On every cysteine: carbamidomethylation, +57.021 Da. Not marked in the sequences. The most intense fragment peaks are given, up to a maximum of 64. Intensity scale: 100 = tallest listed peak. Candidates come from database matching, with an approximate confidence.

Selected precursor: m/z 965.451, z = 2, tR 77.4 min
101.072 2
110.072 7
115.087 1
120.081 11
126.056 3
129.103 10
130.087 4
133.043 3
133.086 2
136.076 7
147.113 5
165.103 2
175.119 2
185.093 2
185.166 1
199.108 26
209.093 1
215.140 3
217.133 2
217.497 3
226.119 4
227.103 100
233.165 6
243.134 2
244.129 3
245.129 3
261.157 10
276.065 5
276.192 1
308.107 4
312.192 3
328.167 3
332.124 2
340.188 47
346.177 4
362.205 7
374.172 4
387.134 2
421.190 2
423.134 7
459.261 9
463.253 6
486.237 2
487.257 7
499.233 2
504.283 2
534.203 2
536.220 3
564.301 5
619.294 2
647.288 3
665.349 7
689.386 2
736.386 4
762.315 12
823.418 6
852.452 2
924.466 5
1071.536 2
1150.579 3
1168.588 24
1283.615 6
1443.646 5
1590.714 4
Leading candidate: PEIFCDPFTSATTTTNK [99%]
Modified residues: only the fixed ones
Formula: C84H128N20O30S
Calculated mass: 1928.8826 Da
Explained intensity: 86%
Backbone bonds with an ion: 15 of 16
Protein: Epidermal growth factor receptor substrate 15 (EPS15, P42566)
Location: 820-836
Organism: Homo sapiens
Peptide ends: one end was not made by the enzyme
Order not fixed by the main ion series: P1-E2
Fragment ions:
immonium F 120.08
y1-18 129.10
y1-17 130.09
immonium C(cam) 133.04
y1 147.11
a2 199.11
b2-18 209.09
EI-28 internal 215.14
PF-28 internal 217.13
b2 227.10
EI internal 243.13
y2-17 244.13
PF internal 245.13
y2 261.16
CD internal 276.07
FC internal 308.11
a3 312.19
PFT-18 internal 328.17
b3 340.19
PFT internal 346.18
y3 362.21
IFC internal 421.19
FCD internal 423.13
a4 459.26
y4 463.25
b4 487.26
IFCD internal 536.22
y5 564.30
a5 619.29
b5 647.29
y6 665.35
y7 736.39
b6 762.32
y8 823.42
y9 924.47
y10 1071.54
y11-18 1150.58
y11 1168.59
y12 1283.62
y13 1443.65
y14 1590.71

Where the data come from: The sample derives from Homo sapiens. Lysis in SDC buffer, reduction/alkylation, trypsin/LysC digestion; basic reversed-phase fractionation into 96 fractions concatenated into pools; K-ε-GG antibody diGly enrichment; nanoLC (50 cm C18) on Q Exactive HF-X, DDA Top12 HCD for library. The sample: strain: U2OS; material: cells; treatment: MG132 (proteasome inhibitor); dose: 10 µM; time: 4 h; medium: DMEM with 10% fetal bovine serum; extract: diGly (K-ε-GG) antibody enrichment; fraction: pool P1. Enzyme: trypsin. Ion dissociation was performed by HCD.